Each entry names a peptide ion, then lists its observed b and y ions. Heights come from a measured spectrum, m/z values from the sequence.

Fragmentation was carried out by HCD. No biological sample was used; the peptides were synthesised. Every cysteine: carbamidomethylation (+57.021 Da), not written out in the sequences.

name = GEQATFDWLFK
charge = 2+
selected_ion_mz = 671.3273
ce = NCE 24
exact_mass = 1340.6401
    {147.113, 27} [y1]
    {187.071, 44} [b2]
    {294.181, 32} [y2]
    {315.130, 45} [b3]
    {386.167, 22} [b4]
    {407.265, 11} [y3]
    {487.215, 16} [b5]
    {578.295, 24} [y9++]
    {593.345, 19} [y4]
    {708.372, 32} [y5]
    {855.440, 58} [y6]
    {956.488, 98} [y7]
    {1027.525, 100} [y8]
    {1155.583, 21} [y9]
END

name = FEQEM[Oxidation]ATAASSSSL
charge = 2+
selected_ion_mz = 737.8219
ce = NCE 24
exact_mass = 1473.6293
    {132.102, 18} [y1]
    {219.134, 100} [y2]
    {277.118, 14} [b2]
    {306.166, 38} [y3]
    {393.198, 23} [y4]
    {405.177, 15} [b3]
    {480.230, 67} [y5]
    {534.219, 19} [b4]
    {551.267, 62} [y6]
    {622.304, 42} [y7]
    {681.255, 20} [b5]
    {723.352, 28} [y8]
    {752.292, 36} [b6]
    {794.389, 11} [y9]
    {853.340, 41} [b7]
    {924.377, 54} [b8]
    {941.424, 7} [y10]
    {995.414, 73} [b9]
    {1082.446, 25} [b10]
    {1169.478, 10} [b11]
    {1256.510, 9} [b12]
END

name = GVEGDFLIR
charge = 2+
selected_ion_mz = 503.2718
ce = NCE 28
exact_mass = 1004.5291
    {157.097, 58} [b2]
    {175.119, 17} [y1]
    {274.681, 2} [y4++]
    {286.140, 6} [b3]
    {288.203, 25} [y2]
    {401.287, 21} [y3]
    {425.227, 2} [y7++]
    {474.761, 1} [y8++]
    {548.355, 23} [y4]
    {663.382, 10} [y5]
    {720.404, 66} [y6]
    {831.425, 12} [b8]
    {849.446, 100} [y7]
END

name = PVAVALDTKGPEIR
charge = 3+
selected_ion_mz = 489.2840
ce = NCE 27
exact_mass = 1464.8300
    {175.119, 3} [y1]
    {197.128, 20} [b2]
    {268.166, 12} [b3]
    {286.164, 1} [y5++]
    {288.203, 12} [y2]
    {350.211, 4} [y6++]
    {367.234, 6} [b4]
    {400.735, 27} [y7++]
    {438.271, 5} [b5]
    {458.248, 4} [y8++]
    {514.298, 7} [y4]
    {514.790, 8} [y9++]
    {550.309, 24} [y10++]
    {551.355, 2} [b6]
    {571.320, 39} [y5]
    {589.824, 1} [b12++]
    {599.843, 18} [y11++]
    {635.362, 100} [y12++]
    {666.382, 8} [b7]
    {684.896, 28} [y13++]
    {699.415, 6} [y6]
    {767.430, 1} [b8]
    {800.462, 5} [y7]
    {915.489, 7} [y8]
    {1028.573, 3} [y9]
    {1099.611, 3} [y10]
END

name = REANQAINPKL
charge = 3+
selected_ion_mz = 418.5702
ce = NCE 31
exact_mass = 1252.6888
    {132.102, 6} [y1]
    {236.119, 20} [b4++]
    {260.197, 37} [y2]
    {286.151, 32} [b2]
    {300.148, 13} [b5++]
    {357.188, 46} [b3]
    {357.250, 100} [y3]
    {471.231, 83} [b4]
    {471.293, 31} [y4]
    {584.377, 31} [y5]
    {599.290, 72} [b5]
    {655.414, 24} [y6]
    {670.327, 32} [b6]
END

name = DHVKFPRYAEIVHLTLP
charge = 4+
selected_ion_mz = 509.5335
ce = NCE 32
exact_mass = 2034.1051
    {116.071, 100} [y1]
    {229.155, 1} [y2]
    {253.093, 21} [b2]
    {352.162, 9} [b3]
    {531.616, 28} [b13+++]
    {569.311, 7} [b14+++]
    {602.993, 19} [b15+++]
    {622.315, 4} [b10++]
    {640.700, 4} [y16+++]
    {678.857, 11} [b11++]
    {728.391, 30} [b12++]
    {778.435, 1} [y13++]
    {796.920, 8} [b13++]
END